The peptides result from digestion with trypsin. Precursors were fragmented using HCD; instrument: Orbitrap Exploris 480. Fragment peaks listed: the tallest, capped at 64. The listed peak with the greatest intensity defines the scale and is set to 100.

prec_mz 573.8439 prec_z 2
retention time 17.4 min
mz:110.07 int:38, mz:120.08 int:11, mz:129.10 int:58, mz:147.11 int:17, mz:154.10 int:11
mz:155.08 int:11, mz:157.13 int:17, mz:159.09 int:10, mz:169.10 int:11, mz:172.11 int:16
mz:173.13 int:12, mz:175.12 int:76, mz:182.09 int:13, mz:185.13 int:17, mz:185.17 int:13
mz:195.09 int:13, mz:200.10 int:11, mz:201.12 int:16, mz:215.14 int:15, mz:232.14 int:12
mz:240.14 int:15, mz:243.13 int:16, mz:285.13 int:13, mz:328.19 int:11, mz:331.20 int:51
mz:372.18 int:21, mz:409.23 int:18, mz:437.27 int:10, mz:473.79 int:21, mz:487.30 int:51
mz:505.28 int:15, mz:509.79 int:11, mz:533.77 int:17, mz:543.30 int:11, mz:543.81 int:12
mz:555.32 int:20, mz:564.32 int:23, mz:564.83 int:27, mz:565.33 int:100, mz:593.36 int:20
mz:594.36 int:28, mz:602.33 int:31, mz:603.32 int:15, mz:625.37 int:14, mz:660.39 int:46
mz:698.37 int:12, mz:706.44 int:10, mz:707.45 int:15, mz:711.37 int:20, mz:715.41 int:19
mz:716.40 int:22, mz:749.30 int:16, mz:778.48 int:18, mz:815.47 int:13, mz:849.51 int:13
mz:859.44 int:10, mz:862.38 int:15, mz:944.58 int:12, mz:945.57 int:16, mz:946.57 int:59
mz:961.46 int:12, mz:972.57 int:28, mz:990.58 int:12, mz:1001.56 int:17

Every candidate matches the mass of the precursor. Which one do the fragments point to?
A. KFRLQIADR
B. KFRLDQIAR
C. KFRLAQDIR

Option: B; peptide: KFRLDQIAR. b and y ions with a match: 5 for A, 7 for B and 5 for C.

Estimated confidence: 99%
Interpreted peaks:
* 120.08 = immonium F
* 175.12 = y1
* 487.30 = y4
* 509.79 = y8++
* 565.33 = prec-NH3++
* 602.33 = y5
* 660.39 = b5
* 715.41 = y6
* 972.57 = b8
* 1001.56 = y8-NH3